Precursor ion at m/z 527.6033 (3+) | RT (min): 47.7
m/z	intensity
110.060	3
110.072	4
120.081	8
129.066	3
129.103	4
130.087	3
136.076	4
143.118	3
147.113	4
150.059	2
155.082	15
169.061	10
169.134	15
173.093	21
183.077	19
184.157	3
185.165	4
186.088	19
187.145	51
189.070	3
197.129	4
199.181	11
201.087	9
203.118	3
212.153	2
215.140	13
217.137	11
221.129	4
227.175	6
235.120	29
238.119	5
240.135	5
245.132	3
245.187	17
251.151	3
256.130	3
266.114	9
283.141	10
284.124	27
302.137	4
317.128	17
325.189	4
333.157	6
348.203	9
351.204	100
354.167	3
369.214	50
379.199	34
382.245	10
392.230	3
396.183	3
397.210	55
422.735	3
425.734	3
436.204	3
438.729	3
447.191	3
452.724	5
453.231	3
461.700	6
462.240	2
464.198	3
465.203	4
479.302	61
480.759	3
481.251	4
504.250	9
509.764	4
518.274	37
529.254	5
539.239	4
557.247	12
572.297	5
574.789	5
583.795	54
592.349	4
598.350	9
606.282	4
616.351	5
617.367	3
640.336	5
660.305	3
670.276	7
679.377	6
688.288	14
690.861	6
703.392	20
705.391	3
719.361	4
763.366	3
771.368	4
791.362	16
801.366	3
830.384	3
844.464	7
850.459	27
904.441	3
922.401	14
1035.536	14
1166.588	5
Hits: {"EATIMGQFSHPHIL": "99%"}
Modifications: none
Error: +4.0 ppm
Taxon: Homo sapiens
Matched peaks:
* 245.187 = y2
* 382.245 = y3
* 479.302 = y4
* 616.351 = y5
* 703.392 = y6
* 850.459 = y7
* 425.734 = y7++
* 1035.536 = y9
* 518.274 = y9++
* 1166.588 = y10
* 583.795 = y10++
* 640.336 = y11++
* 690.861 = y12++
* 201.087 = b2
* 302.137 = b3
* 227.175 = y2-H2O
* 480.759 = y8-H2O++
* 481.251 = y8-NH3++
* 509.764 = y9-NH3++
* 574.789 = y10-H2O++
* 183.077 = b2-H2O
* 284.124 = b3-H2O
* 397.210 = b4-H2O
* 660.305 = b12-NH3++
* 173.093 = a2
* 317.128 = int MGQ
* 333.157 = int GQF
* 348.203 = int PHI
* 464.198 = int MGQF
* 110.072 = H immonium
* 120.081 = F immonium

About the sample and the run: The analysed material came from Homo sapiens. Which fragmentation method? HCD.